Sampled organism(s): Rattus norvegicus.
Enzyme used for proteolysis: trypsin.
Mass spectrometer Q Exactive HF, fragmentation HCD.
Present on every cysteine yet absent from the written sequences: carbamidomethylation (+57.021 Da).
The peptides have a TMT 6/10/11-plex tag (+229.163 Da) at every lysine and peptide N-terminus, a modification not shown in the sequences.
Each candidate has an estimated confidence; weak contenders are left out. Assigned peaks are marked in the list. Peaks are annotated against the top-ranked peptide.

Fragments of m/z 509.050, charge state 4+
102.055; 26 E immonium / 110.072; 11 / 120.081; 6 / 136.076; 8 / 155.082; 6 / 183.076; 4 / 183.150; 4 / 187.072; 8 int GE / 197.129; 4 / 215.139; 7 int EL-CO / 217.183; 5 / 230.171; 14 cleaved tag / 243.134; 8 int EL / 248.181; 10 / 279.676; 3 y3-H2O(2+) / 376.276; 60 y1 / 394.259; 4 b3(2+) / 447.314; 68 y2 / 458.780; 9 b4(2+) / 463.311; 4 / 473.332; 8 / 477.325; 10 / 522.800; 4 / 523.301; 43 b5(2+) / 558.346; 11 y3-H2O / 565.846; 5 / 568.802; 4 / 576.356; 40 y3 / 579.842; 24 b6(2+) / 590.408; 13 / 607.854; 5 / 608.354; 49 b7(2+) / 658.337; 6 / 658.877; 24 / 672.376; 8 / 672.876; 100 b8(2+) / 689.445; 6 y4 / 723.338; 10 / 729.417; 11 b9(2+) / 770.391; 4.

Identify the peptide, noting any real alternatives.
KAEEELGELEAK (firm)

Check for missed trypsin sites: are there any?
Missed after K1; count 1.